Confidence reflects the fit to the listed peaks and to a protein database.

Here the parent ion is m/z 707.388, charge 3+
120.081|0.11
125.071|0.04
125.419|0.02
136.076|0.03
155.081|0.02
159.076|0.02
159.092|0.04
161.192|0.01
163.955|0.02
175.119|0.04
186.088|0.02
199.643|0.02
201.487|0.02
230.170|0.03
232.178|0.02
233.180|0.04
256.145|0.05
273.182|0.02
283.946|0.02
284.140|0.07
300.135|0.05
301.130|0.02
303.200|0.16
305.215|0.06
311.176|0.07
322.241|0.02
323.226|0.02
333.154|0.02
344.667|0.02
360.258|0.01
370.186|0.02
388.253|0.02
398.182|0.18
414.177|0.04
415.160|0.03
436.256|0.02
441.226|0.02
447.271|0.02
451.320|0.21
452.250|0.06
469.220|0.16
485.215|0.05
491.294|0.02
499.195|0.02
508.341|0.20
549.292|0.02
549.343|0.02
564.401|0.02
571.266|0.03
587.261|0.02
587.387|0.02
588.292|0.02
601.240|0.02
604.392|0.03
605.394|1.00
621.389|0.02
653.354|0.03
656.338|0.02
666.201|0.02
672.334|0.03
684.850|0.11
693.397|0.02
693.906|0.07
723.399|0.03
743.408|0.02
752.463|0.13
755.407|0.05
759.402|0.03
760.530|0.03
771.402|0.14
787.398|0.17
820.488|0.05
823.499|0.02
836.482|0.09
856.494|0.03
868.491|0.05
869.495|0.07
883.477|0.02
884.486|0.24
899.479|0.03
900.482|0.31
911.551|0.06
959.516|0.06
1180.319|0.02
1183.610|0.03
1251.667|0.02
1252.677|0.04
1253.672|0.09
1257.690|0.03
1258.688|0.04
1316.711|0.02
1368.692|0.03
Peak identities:
- 451.320: y1
- 508.341: y2
- 605.394: y3
- 303.200: y3 2+
- 752.463: y4
- 823.499: y5
- 436.256: b1
- 656.338: b3
- 755.407: b4
- 868.491: b5
- 1183.610: b7
- 1368.692: b9
- 587.387: y3-H2O
- 333.154: int NAF
- 120.081: imm. F
- 136.076: imm. Y
- 159.092: imm. W
- 305.215: tag ion
Matches:
#1 [+304.2071]-MYGVLPW[+31.9898]NAFPGK[+304.2071] (85%)
Mods: a TMTpro tag on the N-terminus, dioxidation on W7 and a TMTpro tag on K13
Theoretical neutral mass: 2119.1422 Da
Backbone bonds with an ion: 10 of 12
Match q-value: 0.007
From protein: Myelin proteolipid protein (Plp1, P60202)
Species: Mus musculus

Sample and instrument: The biological source of the sample is Mus musculus. Sample details: extract: streptavidin-enriched biotinylated proteins; fraction: fraction 11. For digestion, trypsin was used. For these spectra the fragmentation method was HCD.